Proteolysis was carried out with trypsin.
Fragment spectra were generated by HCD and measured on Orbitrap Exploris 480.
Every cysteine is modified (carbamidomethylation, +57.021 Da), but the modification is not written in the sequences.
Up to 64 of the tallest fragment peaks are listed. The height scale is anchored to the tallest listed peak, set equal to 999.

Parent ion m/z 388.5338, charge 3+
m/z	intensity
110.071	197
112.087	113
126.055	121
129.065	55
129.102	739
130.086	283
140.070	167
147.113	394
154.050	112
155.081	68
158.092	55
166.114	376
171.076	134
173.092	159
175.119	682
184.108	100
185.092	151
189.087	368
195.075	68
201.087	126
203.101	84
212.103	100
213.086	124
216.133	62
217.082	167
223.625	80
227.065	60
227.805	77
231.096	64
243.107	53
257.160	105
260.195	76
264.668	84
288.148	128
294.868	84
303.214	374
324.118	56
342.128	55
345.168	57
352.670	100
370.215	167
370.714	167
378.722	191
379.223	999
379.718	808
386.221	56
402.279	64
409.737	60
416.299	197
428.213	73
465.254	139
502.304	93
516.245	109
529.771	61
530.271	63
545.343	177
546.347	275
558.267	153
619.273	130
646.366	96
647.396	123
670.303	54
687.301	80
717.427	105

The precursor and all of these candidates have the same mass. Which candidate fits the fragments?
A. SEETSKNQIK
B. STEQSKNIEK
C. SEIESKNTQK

SEETSKNQIK, candidate A. For the b and y ions, the match counts are 6 for A, 2 for B and 2 for C.

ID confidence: confident
Annotation: 129.10 (y1-H2O); 130.09 (y1-NH3); 147.11 (y1); 189.09 (a2); 217.08 (b2); 260.20 (y2); 409.74 (y7++); 465.25 (y8-H2O++); 502.30 (y4); 529.77 (y9-H2O++); 530.27 (y9-NH3++); 717.43 (y6)